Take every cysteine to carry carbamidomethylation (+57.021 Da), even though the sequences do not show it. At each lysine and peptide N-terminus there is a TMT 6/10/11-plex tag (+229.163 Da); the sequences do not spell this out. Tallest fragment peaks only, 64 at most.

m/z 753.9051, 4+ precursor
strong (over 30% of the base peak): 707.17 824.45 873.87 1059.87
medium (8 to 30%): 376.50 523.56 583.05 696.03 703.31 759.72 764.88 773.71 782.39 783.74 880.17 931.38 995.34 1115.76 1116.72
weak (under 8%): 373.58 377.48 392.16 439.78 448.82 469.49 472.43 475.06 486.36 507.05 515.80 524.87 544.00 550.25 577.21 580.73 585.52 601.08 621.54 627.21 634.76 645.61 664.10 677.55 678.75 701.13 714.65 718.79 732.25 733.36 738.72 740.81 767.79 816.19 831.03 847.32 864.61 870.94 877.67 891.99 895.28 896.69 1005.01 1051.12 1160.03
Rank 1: ATQDSDTVKLEVDQELSN[+0.9840]GFK [low]
Precursor neutral mass: 3011.591 Da
Matched peaks:
  376.50 y1
  523.56 y2
  782.39 y5
  732.25 b5
  703.31 b9^2
  759.72 b10^2
  824.45 b11^2
  873.87 b12^2
  931.38 b13^2
  995.34 b14^2
  1059.87 b15^2
  677.55 y4-H2O
  377.48 y1+i

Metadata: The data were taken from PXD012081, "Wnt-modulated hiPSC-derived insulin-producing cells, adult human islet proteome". Species of origin: Homo sapiens. Experimental condition: run type: fraction series; material: hiPSC-derived pancreatic endocrine cells and adult pancreatic islets (mixed in TMT pool); extract: basic pH reversed-phase peptide fraction. Digest: trypsin. MS2 spectra: CID, acquired on Orbitrap Fusion. Low-resolution MS/MS; allow 0.5 m/z on fragment masses.